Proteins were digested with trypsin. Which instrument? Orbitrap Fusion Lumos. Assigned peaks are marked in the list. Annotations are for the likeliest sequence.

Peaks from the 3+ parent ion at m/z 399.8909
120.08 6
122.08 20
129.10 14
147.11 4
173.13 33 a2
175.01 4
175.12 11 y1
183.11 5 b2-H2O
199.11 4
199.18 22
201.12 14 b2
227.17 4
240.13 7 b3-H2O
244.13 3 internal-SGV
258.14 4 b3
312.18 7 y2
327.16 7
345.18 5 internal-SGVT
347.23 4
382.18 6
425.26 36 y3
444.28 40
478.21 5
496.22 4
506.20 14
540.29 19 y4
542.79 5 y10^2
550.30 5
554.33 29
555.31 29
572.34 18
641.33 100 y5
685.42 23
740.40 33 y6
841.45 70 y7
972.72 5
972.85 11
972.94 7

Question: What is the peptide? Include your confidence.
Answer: LSGVTVTDLHR, 99%

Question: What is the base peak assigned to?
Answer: That peak, m/z 641.33, is y5: the last 5 residues (TDLHR), charge 1+.

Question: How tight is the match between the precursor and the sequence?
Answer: The error is -0.4 ppm relative to the theoretical m/z of 399.8911.

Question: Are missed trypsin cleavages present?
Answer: No, none.